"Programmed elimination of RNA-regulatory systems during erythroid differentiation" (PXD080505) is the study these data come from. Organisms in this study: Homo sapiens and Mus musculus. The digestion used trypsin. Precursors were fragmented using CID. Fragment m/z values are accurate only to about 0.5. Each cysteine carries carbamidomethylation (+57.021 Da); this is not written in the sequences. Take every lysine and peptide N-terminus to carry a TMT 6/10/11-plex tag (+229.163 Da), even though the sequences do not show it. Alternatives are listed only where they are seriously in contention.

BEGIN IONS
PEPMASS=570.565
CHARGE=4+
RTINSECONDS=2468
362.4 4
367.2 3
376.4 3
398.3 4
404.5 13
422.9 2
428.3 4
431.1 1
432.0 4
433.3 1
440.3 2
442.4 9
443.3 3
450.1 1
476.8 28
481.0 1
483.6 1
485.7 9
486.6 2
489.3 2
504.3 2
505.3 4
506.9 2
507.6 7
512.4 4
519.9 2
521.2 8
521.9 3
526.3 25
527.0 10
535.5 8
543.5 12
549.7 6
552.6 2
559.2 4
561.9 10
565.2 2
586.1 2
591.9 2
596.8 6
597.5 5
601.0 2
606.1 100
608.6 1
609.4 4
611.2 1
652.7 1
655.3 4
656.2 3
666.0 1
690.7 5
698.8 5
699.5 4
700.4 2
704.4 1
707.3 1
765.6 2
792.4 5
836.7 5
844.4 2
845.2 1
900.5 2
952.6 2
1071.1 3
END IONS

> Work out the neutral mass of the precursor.
2278.231 Da; that is (m/z − 1.00728) times 4.

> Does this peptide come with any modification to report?
No, none to report.

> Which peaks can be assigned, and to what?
{"y1": 376.4, "y9^2": 606.1, "y9^3": 404.5, "y10^2": 655.3, "y11^2": 698.8, "b1": 367.2, "b3": 609.4, "b5^2": 362.4, "b6^2": 442.4, "b7^2": 485.7, "b8^2": 535.5, "y2-H2O": 489.3, "b7-H2O^2": 476.8, "b8-H2O^2": 526.3}

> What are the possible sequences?
HLEGGCSVPVAVHTVMK, 99%

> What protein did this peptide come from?
Porphobilinogen deaminase (Hmbs, P22907, Mus musculus), residues 256 to 272.

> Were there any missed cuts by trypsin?
No missed sites.

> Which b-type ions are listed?
b1, b3, b5, b6, b7 and b8.

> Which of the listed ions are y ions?
y1, y9, y10 and y11.